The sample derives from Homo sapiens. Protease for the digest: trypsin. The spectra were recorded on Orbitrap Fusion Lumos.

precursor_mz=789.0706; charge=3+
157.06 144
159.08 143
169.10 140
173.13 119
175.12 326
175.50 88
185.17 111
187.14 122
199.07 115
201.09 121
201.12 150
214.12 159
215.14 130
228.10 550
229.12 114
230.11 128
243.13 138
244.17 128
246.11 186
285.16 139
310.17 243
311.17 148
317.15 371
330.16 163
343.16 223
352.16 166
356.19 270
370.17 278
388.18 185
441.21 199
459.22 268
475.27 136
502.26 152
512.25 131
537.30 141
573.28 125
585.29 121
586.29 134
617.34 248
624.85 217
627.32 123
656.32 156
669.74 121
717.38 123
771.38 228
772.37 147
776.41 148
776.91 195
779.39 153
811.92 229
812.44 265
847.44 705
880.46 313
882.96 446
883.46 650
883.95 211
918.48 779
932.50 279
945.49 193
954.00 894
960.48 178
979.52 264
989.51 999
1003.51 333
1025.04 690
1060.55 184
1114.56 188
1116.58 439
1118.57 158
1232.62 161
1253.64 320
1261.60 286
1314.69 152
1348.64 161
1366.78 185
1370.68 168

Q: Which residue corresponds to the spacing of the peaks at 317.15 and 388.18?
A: Peak-to-peak difference 71.03; matches alanine (A), residue mass 71.04.

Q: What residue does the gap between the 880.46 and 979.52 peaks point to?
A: The separation is 99.06, consistent with valine (V) at residue mass 99.07.

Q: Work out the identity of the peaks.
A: y20²⁺ at 989.51; y19²⁺ at 954.00; y18²⁺ at 918.48; y16²⁺ at 847.44; y21²⁺ at 1025.04; y17²⁺ iso1 at 883.46; b3-H2O at 228.10; y17²⁺ at 882.96; y10 at 1116.58; b4 at 317.15; y11 at 1253.64; y8 at 880.46; b5-H2O at 370.17; b6 at 459.22; y9 at 979.52; y2 at 310.17; y15²⁺ at 811.92; b6-H2O at 441.21; y14²⁺ iso1 at 776.91; y19-NH3²⁺ at 945.49; b3 at 246.11; b5 at 388.18; y22²⁺ at 1060.55; b15-NH3 at 1232.62; internal AAA at 214.12; y7 at 779.39; internal VT at 201.12; y14²⁺ at 776.41; b2-H2O at 157.06; internal SA at 159.08; y5 at 537.30; internal AAAA at 285.16; b7-H2O at 512.25; internal TQ at 230.11; y11²⁺ at 627.32; internal VT-CO at 173.13

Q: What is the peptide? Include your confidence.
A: SSAAAAAAAAAGQIHHVTQNGGLYK
P(correct): 0.99

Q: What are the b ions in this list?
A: b3, b4, b5 and b6.

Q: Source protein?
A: Serine palmitoyltransferase 2 (SPTLC2, O15270), residues 32 to 56.

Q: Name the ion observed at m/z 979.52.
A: Ion y9 is the peak at m/z 979.52: the last 9 residues (VTQNGGLYK), charge 1+.

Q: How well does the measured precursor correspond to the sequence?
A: From the calculated m/z, 789.0718, an error of -1.5 ppm follows.